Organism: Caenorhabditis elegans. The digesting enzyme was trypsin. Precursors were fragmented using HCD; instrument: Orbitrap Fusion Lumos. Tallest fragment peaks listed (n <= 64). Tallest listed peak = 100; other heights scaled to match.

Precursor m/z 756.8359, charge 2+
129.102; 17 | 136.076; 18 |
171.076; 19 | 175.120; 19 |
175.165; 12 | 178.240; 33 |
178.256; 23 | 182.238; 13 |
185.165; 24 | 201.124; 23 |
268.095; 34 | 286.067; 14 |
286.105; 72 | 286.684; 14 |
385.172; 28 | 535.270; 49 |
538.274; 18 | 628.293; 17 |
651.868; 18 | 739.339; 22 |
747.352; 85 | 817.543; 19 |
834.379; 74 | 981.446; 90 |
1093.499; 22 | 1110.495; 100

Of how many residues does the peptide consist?
13 residues long.

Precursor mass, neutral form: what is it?
The value is 1511.657 Da, the product of (m/z − 1.00728) and 2.

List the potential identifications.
{"DSTVEFSPDIC(+57.02)SR": "99%"}

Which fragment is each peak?
175.120 [y1], 201.124 [internal TV], 286.105 [b3-H2O], 385.172 [b4-H2O], 535.270 [y4], 747.352 [y6], 834.379 [y7], 981.446 [y8], 1110.495 [y9]

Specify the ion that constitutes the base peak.
m/z 1110.495 corresponds to y9, i.e. the last 9 residues (EFSPDICSR), charge 1+.

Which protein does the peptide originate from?
Dynein heavy chain, cytoplasmic (dhc-1, Q19020), residues 3626 to 3638.